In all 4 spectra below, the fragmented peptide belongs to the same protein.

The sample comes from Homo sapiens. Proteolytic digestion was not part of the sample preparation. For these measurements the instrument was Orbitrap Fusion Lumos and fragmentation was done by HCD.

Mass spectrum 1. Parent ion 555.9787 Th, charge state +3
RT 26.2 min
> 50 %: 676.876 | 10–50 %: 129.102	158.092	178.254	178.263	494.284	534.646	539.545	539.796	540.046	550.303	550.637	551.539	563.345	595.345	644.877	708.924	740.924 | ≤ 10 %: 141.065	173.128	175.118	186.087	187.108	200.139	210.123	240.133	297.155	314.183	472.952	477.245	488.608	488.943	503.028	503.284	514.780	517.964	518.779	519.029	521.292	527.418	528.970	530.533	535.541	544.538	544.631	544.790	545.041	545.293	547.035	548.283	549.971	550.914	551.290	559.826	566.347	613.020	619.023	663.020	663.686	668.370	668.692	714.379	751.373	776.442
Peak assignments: a2 158.092, y1 175.118, b2 186.087, b3-NH3 297.155, b3 314.183, b4 477.245, y9-H2O(2+) 494.284, y9(2+) 503.284, y14(3+) 517.964, p-CH4SO(3+) 534.646, b5 548.283, p-H2O(3+) 549.971, p-NH3(3+) 550.303, p-NH3(3+) iso1 550.637, y10(2+) 559.826, y11-CH4SO(2+) 563.345, y11(2+) 595.345, y12-CH4SO(2+) 644.877, y12-NH3(2+) 668.370, y12(2+) 676.876, y13-CH4SO(2+) 708.924, y13(2+) 740.924, y14(2+) 776.442
Rank 1: NAKYAISM[Oxidation]ARKIGAR
Confidence: 0.99
Close rivals: none

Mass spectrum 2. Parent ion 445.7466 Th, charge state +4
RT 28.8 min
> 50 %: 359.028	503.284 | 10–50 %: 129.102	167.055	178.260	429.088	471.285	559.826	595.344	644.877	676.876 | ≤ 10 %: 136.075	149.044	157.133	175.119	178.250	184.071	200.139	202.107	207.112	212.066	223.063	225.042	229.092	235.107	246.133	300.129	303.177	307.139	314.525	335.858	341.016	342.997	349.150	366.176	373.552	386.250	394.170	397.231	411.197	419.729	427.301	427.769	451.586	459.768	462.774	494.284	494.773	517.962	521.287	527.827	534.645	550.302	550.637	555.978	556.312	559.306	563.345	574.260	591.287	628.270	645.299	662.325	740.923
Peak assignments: imm(Y) 136.075, y1 175.119, internal AK 200.139, internal YA-CO 207.112, b2-NH3 212.066, b2 229.092, internal YA 235.107, b3 300.129, y3 303.177, y9(3+) 335.858, y10(3+) 373.552, y7(2+) 386.250, y11(3+) 397.231, b4-NH3 411.197, y8-CH4SO(2+) 427.769, y12(3+) 451.586, y8(2+) 459.768, y9-CH4SO(2+) 471.285, y13(3+) 494.284, y9-NH3(2+) 494.773, y9(2+) 503.284, y14(3+) 517.962, y10-CH4SO(2+) 527.827, y15(3+) 555.978, y15(3+) iso1 556.312, y10(2+) 559.826, y11-CH4SO(2+) 563.345, b5-NH3 574.260, b5 591.287, y11(2+) 595.344, y12-CH4SO(2+) 644.877, b6-NH3 645.299, b6 662.325, y12(2+) 676.876, y13(2+) 740.923
Rank 1: NNAKYAISM[Oxidation]ARKIGAR
Confidence: 0.99
Close rivals: none

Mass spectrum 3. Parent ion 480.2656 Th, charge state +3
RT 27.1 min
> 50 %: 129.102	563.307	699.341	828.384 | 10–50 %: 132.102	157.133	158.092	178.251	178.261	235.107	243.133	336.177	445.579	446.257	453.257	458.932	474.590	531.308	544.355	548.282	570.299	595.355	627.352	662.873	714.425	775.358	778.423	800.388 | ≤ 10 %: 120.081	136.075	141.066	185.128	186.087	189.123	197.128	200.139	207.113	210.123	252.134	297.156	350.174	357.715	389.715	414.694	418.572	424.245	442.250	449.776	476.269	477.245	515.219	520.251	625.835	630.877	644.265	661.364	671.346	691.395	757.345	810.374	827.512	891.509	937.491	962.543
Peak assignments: imm(Y) 136.075, a2 158.092, b2 186.087, y2 189.123, b3-NH3 297.156, y7-CH4SO(2+) 357.715, y7(2+) 389.715, y11(3+) 418.572, y12(3+) 442.250, y8(2+) 446.257, p-CH4SO(3+) 458.932, p-NH3(3+) 474.590, b4 477.245, y10-CH4SO(2+) 531.308, y5 544.355, b5 548.282, y10(2+) 563.307, y11-CH4SO(2+) 595.355, b11(2+) 625.835, y11(2+) 627.352, y12-CH4SO(2+) 630.877, b6 661.364, y12(2+) 662.873, y6 691.395, y7-CH4SO 714.425, y7 778.423, y8-CH4SO 827.512, y8 891.509, y9 962.543
Rank 1: NAKYAISM[Oxidation]ARKIG
Confidence: 0.99
Close rivals: none

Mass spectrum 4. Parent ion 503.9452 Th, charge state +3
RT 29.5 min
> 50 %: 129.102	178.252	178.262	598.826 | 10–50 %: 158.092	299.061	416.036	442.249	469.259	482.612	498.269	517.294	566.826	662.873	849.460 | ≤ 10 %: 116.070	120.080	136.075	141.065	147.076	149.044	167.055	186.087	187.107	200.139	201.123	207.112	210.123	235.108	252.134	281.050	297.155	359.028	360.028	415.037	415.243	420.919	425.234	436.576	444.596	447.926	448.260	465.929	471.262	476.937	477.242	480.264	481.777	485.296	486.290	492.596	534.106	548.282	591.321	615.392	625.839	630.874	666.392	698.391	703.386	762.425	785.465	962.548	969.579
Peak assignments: imm(Y) 136.075, y2 147.076, a2 158.092, b2 186.087, b3-NH3 297.155, y8(2+) 425.234, y12(3+) 442.249, y13(3+) 465.929, b4 477.242, y9(2+) 481.777, p-CH4SO(3+) 482.612, y10-CH4SO(2+) 485.296, p-NH3(3+) 498.269, y10(2+) 517.294, b5 548.282, y11-CH4SO(2+) 566.826, y11(2+) 598.826, y6 615.392, b11(2+) 625.839, y12-CH4SO(2+) 630.874, y12(2+) 662.873, y13-CH4SO(2+) 666.392, y13(2+) 698.391, y7 762.425, y8-CH4SO 785.465, y8 849.460, y9 962.548, y10-CH4SO 969.579
Rank 1: NAKYAISM[Oxidation]ARKIGA
Confidence: 0.99
Close rivals: none

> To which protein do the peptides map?
Plastin-2 (LCP1, P13796).

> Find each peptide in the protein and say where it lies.
NNAKYAISMARKIGAR (581-596), NAKYAISMARKIG (582-594), NAKYAISMARKIGA (582-595), NAKYAISMARKIGAR (582-596).

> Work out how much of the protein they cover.
Residue count: 16 covered of 627 total (3%).